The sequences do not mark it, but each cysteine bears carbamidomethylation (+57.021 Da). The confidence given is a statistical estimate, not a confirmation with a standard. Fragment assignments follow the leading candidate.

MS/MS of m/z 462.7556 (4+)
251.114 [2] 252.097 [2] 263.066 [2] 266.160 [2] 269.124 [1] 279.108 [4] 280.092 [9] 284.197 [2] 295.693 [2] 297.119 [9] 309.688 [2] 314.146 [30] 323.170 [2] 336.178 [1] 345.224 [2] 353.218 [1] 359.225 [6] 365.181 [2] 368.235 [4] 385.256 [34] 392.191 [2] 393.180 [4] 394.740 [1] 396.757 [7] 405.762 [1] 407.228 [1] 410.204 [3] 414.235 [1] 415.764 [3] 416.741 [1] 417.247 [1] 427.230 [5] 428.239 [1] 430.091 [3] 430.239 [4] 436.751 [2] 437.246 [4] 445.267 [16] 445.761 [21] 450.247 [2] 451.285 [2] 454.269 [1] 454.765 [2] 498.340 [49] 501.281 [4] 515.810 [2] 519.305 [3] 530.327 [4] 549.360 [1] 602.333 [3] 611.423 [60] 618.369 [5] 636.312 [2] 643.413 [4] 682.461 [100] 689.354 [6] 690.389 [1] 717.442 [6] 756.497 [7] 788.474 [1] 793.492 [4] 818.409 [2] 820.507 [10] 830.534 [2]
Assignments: 266.160: b2+, 309.688: b6++, 336.178: y6-H2O++, 359.225: b7++, 415.764: b8++, 430.239: y3+, 451.285: b9++, 501.281: y4+, 515.810: b10++, 519.305: b5+, 602.333: y5+, 618.369: b6+, 689.354: y6+, 717.442: b7+, 818.409: y7+, 830.534: b8+
Top candidate: KHPGVVVIAEESTAWPK (0.90)
Elemental formula: C85H134N22O24; Calculated monoisotopic mass: 1846.9941 Da; Explained intensity: 11%; Cleavages seen: 11 of 16; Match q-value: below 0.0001
Another precursor seems to contribute: NQAILPLR (2+, m/z 462.78): 314.146: b3+, 385.256: y3+, 427.230: b4+, 498.340: y4+, 611.423: y5+, 682.461: y6+

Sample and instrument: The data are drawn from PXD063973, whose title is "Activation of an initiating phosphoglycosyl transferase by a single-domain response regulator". Sample source (organism): Myxococcus xanthus DK 1622. Sample conditions: strain: DK1622 background; material: cells. Protease for the digest: trypsin. Spectra from Orbitrap Exploris 480, fragmentation method HCD.